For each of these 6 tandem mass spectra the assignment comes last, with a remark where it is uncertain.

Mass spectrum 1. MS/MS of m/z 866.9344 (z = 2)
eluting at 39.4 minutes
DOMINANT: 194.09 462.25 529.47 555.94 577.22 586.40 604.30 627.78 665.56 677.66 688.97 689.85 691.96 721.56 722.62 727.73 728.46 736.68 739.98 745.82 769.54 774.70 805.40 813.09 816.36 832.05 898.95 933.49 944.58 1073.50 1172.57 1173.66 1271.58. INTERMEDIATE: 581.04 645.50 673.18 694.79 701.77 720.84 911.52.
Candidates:
#1 VYQAVVENNAAEQAAR (very likely)
Modified residues: none
Calculated mass: 1731.8540 Da
Precursor error: +0.1 ppm
Bond coverage: 5 of 15
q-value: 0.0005
Measured neutral mass: 1731.854 Da
Fragment matches: b4 at 462.25; y6 at 645.50; y9 at 944.58; y10 at 1073.50; y11 at 1172.57; y11 iso1 at 1173.66; y12 at 1271.58

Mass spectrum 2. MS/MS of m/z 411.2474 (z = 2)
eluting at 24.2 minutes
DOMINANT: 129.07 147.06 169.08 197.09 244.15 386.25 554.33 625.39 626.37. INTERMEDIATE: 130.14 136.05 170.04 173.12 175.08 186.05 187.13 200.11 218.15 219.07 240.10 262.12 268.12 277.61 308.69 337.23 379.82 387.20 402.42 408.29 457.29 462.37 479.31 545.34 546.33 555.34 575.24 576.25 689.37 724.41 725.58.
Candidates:
#1 PVAPAPAAK (very likely)
Modified residues: none
Calculated mass: 820.4807 Da
Precursor error: -0.5 ppm
Bond coverage: 7 of 8
Measured neutral mass: 820.480 Da
Fragment matches: y1-H2O at 129.07; y1 at 147.06; a2 at 169.08; b2 at 197.09; y2-H2O at 200.11; y2 at 218.15; a3 at 240.10; b3 at 268.12; y6^2+ at 277.61; a4 at 337.23; y4 at 386.25; y4 iso1 at 387.20; parent-H2O^2+ at 402.42; y5 at 457.29; y6 at 554.33; y6 iso1 at 555.34; y7 at 625.39; y8 at 724.41

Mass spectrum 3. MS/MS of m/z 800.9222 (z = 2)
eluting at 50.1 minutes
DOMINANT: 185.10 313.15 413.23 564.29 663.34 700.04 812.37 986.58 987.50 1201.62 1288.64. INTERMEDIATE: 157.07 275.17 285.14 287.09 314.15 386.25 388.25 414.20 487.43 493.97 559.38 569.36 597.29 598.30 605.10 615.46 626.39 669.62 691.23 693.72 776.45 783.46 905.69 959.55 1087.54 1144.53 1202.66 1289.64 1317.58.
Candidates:
#1 IAQSGGTPLLVC[Propionamide]ADGK (toss-up)
Measured neutral mass: 1599.830 Da
Fragment matches: a2 at 157.07; b2 at 185.10; a3 at 285.14; b3 at 313.15; y9^2+ at 493.97; y5 at 564.29; b7-H2O at 597.29; b7-NH3 at 598.30; b7 at 615.46; y6 at 663.34; y14-H2O^2+ at 700.04; y7 at 776.45; y9 at 986.58; y9 iso1 at 987.50; y10 at 1087.54; y11 at 1144.53; y12 at 1201.62; y12 iso1 at 1202.66; y13 at 1288.64; y13 iso1 at 1289.64

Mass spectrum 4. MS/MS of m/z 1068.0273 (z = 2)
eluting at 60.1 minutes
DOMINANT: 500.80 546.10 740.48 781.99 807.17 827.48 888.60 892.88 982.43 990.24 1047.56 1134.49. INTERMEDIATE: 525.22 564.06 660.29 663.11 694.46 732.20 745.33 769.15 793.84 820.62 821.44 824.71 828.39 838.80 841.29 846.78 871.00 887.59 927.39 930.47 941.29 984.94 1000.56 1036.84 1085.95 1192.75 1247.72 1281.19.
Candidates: unidentified
Measured neutral mass: 2134.040 Da

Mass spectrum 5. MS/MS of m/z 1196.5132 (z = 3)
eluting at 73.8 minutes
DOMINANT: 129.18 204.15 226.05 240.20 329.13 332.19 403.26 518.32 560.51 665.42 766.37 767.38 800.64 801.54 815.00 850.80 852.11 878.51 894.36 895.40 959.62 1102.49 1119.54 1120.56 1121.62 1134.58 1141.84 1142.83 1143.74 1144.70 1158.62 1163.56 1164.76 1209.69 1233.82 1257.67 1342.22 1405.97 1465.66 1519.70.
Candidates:
#1 TPWGTYLTC[Carbamidomethyl]EENFTDC[Carbamidomethyl]FGSSNPQQTFDAGQK as its M+1 isotope (very likely)
Modified residues: carbamidomethylation on C9 and carbamidomethylation on C16
Calculated mass: 3585.5089 Da
Bond coverage: 9 of 30
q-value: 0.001
Measured neutral mass: 3586.518 Da (M+1 peak)
Fragment matches: y1-H2O or y2-H2O^2+ at 129.18; y3 at 332.19; y4 at 403.26; y5 at 518.32; y10^2+ at 560.51; y6 at 665.42; y7 at 766.37; y7 iso1 at 767.38; b14^2+ at 850.80; y8 at 894.36; y10-NH3 at 1102.49; y10 at 1119.54; y10 iso1 at 1120.56; b10 at 1209.69

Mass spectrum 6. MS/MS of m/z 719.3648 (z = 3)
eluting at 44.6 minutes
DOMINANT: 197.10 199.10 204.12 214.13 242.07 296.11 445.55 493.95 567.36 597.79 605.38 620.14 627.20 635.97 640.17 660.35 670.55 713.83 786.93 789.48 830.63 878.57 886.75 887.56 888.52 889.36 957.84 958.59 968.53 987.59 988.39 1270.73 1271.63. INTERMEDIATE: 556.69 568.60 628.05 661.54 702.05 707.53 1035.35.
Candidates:
#1 QIAANSGDEPSVVVNEVKN[Deamidated]GK (toss-up)
#2 QIAANSGDEPSVVVN[Deamidated]EVKNGK (long shot)
Too few site-determining ions to place the modification firmly.
Measured neutral mass: 2155.073 Da
Fragment matches, assuming the first: y2 at 204.12; a2 at 214.13; b2 at 242.07; b6-H2O at 567.36; y12^2+ at 635.97; y7 at 789.48; y8 at 888.52; y19^2+ at 957.84; y9 at 987.59; y12 at 1270.73

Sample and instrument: Protein cleavage by trypsin. How were the spectra acquired? On Orbitrap Fusion, using HCD. Expect fragment mass errors of up to 0.5 m/z.